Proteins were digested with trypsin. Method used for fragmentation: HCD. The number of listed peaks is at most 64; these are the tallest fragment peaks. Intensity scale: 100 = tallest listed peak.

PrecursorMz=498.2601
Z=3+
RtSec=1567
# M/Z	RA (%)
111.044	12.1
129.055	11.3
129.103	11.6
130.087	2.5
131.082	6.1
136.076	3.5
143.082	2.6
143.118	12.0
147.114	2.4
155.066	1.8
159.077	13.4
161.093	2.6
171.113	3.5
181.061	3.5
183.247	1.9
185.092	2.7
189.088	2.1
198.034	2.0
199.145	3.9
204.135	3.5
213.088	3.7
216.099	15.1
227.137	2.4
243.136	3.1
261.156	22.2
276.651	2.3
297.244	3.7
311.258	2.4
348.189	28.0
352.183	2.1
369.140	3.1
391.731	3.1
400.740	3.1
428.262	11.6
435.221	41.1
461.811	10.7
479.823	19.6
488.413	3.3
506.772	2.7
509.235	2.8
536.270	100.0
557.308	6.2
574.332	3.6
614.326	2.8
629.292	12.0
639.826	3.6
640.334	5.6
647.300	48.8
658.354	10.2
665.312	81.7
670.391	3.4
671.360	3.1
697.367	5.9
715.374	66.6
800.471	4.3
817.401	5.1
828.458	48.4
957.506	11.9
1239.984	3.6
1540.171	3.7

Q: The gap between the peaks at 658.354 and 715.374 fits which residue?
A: Measured gap 57.020 versus residue mass 57.021: a match to glycine (G).

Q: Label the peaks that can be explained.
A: 147.114 = y1, 204.135 = y2, 261.156 = y3, 131.082 = y3²⁺, 348.189 = y4, 435.221 = y5, 536.270 = y6, 665.312 = y7, 159.077 = b2, 428.262 = b4, 557.308 = b5, 658.354 = b6, 715.374 = b7, 828.458 = b8, 957.506 = b9, 129.103 = y1-H2O, 130.087 = y1-NH3, 647.300 = y7-H2O, 817.401 = y9-H2O, 697.367 = b7-H2O, 143.118 = int. GL-CO, 161.093 = int. TS-CO, 171.113 = int. GL, 189.088 = int. TS, 243.136 = int. LE

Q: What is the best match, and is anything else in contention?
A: GTIRETGLETSSGGK (secure)

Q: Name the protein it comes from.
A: Steroid receptor-associated and regulated protein (SRARP, Q8NEQ6), residues 16 to 30.

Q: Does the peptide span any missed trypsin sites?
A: Total missed: 1 (after R4).

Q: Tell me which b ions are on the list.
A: b2, b4, b5, b6, b7, b8 and b9.